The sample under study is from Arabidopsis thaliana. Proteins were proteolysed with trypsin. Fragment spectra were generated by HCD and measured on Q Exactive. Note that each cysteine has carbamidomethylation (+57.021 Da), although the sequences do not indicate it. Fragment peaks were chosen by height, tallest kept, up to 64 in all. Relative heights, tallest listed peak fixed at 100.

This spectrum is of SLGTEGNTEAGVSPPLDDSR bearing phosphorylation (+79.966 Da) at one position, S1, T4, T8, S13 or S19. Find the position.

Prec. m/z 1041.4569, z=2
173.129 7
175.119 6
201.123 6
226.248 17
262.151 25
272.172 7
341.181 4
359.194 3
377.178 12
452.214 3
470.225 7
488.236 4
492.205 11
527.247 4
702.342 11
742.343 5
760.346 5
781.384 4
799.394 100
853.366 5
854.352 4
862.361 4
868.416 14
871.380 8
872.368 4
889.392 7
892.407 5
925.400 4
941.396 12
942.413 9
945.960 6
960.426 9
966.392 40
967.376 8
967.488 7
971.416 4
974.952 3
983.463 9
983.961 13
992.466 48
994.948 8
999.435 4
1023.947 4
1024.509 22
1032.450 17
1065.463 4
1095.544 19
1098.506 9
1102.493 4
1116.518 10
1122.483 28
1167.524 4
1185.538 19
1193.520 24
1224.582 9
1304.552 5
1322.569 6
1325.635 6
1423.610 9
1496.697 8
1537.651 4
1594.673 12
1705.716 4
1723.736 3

S13 bears the modification, and the peptide is SLGTEGNTEAGVS[+79.9663]PPLDDSR. S13, not T8, is consistent with y8 at 966.392, y10 at 1122.483 and y11 at 1193.520. The modification must be on S13, not on S19, to fit y2 at 262.151, y3 at 377.178 and y7 at 799.394. S13, not T4, is consistent with y8 at 966.392, y10 at 1122.483 and y11 at 1193.520.

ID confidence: very strong, 99%
Matched peaks: 175.119 y1; 262.151 y2; 377.178 y3; 492.205 y4; 702.342 y6; 799.394 y7; 966.392 y8; 1065.463 y9; 1122.483 y10; 1193.520 y11; 1322.569 y12; 1423.610 y13; 1537.651 y14; 1594.673 y15; 862.361 y16^2; 941.396 y18^2; 201.123 b2; 359.194 b4; 488.236 b5; 760.346 b8; 889.392 b9; 960.426 b10; 1116.518 b12; 781.384 y7-18; 868.416 y8-98; 967.488 y9-98; 1024.509 y10-98; 1095.544 y11-98; 1224.582 y12-98; 1304.552 y12-18; 1325.635 y13-98; 1496.697 y15-98; 892.407 y18-98^2; 341.181 b4-18; 470.225 b5-18; 527.247 b6-18; 742.343 b8-18; 871.380 b9-18; 872.368 b9-17; 942.413 b10-18; 999.435 b11-18; 1098.506 b12-18; 1185.538 b13-98; 173.129 a2; 992.466 precursor-98^2; 1032.450 precursor-18^2